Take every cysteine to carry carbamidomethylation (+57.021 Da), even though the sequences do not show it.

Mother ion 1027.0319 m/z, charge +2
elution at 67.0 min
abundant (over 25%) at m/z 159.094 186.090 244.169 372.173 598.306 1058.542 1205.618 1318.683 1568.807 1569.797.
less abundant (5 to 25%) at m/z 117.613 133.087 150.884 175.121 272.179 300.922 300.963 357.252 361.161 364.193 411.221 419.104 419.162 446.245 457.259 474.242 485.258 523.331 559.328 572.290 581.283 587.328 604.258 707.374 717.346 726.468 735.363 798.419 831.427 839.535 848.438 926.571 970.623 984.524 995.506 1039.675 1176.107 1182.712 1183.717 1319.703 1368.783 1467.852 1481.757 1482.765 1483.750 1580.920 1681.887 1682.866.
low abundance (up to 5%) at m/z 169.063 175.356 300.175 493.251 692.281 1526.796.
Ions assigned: 175.121 (y1) | 598.306 (y4) | 798.419 (y6) | 1058.542 (y8) | 1205.618 (y9) | 1318.683 (y10) | 1481.757 (y11) | 1568.807 (y12) | 1681.887 (y13) | 186.090 (b2) | 372.173 (b3) | 485.258 (b4) | 572.290 (b5) | 735.363 (b6) | 848.438 (b7) | 995.506 (b8) | 581.283 (y4-NH3) | 169.063 (b2-NH3) | 717.346 (b6-H2O) | 831.427 (b7-NH3) | 457.259 (a4) | 272.179 (WI-CO internal) | 300.175 (WI internal) | 364.193 (ISY internal) | 159.094 (W immonium) | 1482.765 (y11+i) | 1569.797 (y12+i)
Putative IDs:
1) GQWISYLFPYSIPYYR (prob. 99%)
PTMs: none | Elemental formula: C103H137N21O24 | Calculated mass: 2052.0145 Da | Order not fixed by the main ion series: G1-Q2, P9-Y10, S11-I12, P13-Y15

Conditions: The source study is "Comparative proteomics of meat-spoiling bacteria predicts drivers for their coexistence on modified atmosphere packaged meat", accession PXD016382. Sample conditions: material: bacterial cells; medium: meat simulation medium; time: exponential growth phase. Cleaved with trypsin. The peptide ions were fragmented by HCD; the mass spectrometer was Q Exactive HF-X.